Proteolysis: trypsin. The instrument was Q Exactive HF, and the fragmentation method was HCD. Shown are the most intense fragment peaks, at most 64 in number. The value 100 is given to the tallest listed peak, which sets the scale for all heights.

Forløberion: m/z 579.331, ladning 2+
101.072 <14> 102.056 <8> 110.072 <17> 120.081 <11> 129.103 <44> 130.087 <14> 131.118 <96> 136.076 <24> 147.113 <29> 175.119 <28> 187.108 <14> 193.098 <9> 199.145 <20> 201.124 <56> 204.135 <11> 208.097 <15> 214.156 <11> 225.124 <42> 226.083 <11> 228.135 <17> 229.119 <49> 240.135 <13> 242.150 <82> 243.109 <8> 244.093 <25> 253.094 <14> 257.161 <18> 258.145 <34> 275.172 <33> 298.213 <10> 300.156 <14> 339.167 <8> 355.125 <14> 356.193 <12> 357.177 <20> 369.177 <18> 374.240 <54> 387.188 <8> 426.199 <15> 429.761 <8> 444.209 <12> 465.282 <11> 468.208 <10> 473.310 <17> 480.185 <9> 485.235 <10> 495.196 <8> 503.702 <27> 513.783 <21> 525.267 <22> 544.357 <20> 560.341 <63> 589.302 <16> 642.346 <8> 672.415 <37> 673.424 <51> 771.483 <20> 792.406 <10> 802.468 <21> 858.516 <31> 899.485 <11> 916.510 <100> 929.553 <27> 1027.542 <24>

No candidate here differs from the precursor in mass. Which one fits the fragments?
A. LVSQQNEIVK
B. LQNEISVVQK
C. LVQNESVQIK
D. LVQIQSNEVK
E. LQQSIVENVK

Candidate B: LQNEISVVQK.

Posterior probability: 99%
Interpreted peaks: 101.072 = immonium Q, 102.056 = immonium E, 129.103 = y1-H2O, 130.087 = y1-NH3, 147.113 = y1, 187.108 = int SV, 199.145 = int VV, 201.124 = int IS, 214.156 = a2, 225.124 = b2-NH3, 226.083 = int NE-H2O, 228.135 = int VQ, 242.150 = b2, 243.109 = int QN, 244.093 = int NE, 257.161 = y2-H2O, 258.145 = y2-NH3, 275.172 = y2, 339.167 = b3-NH3, 356.193 = b3, 357.177 = int NEI, 374.240 = y3, 444.209 = int NEIS, 468.208 = b4-NH3, 473.310 = y4, 485.235 = b4, 513.783 = y9-H2O++, 560.341 = y5, 673.424 = y6, 802.468 = y7, 899.485 = y8-NH3, 916.510 = y8, 1027.542 = y9-NH3